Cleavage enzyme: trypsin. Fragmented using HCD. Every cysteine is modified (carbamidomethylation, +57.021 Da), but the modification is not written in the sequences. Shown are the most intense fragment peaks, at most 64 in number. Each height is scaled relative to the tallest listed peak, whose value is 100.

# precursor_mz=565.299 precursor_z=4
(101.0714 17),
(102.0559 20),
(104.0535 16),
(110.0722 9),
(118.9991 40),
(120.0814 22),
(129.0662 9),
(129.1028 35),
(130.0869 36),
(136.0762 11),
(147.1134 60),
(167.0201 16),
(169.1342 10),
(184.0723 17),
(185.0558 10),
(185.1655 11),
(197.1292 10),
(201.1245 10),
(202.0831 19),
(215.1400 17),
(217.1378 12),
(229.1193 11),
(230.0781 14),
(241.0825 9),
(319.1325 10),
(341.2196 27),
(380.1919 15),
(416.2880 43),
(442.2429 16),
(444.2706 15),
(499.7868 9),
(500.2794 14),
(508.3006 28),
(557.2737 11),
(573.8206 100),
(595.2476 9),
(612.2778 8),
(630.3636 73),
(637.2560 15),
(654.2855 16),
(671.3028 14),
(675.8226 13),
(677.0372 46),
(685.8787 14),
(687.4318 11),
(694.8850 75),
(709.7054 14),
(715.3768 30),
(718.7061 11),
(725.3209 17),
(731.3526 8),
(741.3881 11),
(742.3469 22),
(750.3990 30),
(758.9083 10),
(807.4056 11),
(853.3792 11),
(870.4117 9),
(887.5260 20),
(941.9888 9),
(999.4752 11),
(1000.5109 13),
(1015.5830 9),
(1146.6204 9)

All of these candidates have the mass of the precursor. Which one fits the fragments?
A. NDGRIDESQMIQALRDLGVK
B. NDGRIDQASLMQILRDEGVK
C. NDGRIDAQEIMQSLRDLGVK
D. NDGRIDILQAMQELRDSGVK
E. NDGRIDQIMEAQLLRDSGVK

C
How many b and y ions does each candidate match? 6 for A, 7 for B, 16 for C, 5 for D and 9 for E.

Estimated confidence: 99%
Labelled peaks: 573.8206 y10++; 694.8850 y12++; 630.3636 y11++; 147.1134 y1; 677.0372 y18+++; 416.2880 y4; 130.0869 y1-NH3; 129.1028 y1-H2O; 750.3990 y13-NH3++; 715.3768 y19+++; 508.3006 y9++; 742.3469 b7; 102.0559 imm. E; 887.5260 y8; 202.0831 a2; 725.3209 b7-NH3; 101.0714 imm. Q; 654.2855 b6-NH3; 104.0535 imm. M; 442.2429 int(DGRI); 444.2706 y8++; 685.8787 y12-H2O++; 230.0781 b2; 229.1193 int(ID); 853.3792 b8-NH3; 758.9083 y13++; 201.1245 int(SL); 1015.5830 y9; 499.7868 y9-NH3++; 1146.6204 y10; 870.4117 b8